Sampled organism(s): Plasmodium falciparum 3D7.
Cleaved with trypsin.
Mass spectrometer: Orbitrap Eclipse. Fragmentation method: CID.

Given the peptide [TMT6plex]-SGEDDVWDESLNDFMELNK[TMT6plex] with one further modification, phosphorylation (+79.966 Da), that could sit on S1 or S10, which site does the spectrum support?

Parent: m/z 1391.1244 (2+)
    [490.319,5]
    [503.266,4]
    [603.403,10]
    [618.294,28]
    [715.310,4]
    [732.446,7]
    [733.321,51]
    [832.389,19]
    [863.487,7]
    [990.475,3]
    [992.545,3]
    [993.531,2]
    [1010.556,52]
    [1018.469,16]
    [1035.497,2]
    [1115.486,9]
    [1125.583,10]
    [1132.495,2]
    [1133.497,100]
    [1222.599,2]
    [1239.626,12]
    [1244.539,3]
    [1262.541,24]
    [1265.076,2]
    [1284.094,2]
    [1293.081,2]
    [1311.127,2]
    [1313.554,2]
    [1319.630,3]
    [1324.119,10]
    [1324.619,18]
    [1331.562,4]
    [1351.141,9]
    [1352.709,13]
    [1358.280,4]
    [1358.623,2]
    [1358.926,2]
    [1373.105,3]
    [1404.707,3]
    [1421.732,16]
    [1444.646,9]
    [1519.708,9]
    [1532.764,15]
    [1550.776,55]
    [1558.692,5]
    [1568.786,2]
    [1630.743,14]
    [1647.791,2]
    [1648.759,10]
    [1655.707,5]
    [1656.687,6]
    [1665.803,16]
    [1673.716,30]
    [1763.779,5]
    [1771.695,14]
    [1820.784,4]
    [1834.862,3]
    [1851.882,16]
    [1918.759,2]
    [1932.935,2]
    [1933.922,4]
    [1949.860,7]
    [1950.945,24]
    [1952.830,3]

The fragment evidence, b4 at 618.294, b5 at 733.321 and b8 at 1133.497, agrees with S10 but not with S1. The peptide is [TMT6plex]-SGEDDVWDES[Phospho]LNDFMELNK[TMT6plex]; the site is S10.

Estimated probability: 99%
Interpreted peaks: 490.319 (y2) | 503.266 (b3) | 603.403 (y3) | 618.294 (b4) | 715.310 (b5-H2O) | 732.446 (y4) | 733.321 (b5) | 832.389 (b6) | 863.487 (y5) | 990.475 (a7) | 992.545 (y6-H2O) | 993.531 (y6-NH3) | 1010.556 (y6) | 1018.469 (b7) | 1115.486 (b8-H2O) | 1125.583 (y7) | 1133.497 (b8) | 1222.599 (y8-NH3) | 1239.626 (y8) | 1244.539 (b9-H2O) | 1262.541 (b9) | 1331.562 (b10-H3PO4) | 1352.709 (y9) | 1421.732 (y10-H3PO4) | 1444.646 (b11-H3PO4) | 1519.708 (y10) | 1550.776 (y11-H3PO4) | 1558.692 (b12-H3PO4) | 1630.743 (y11-H2O) | 1648.759 (y11) | 1665.803 (y12-H3PO4) | 1673.716 (b13-H3PO4) | 1763.779 (y12) | 1771.695 (b13) | 1820.784 (b14-H3PO4) | 1851.882 (y13-H3PO4) | 1918.759 (b14) | 1949.860 (y13) | 1950.945 (y14-H3PO4)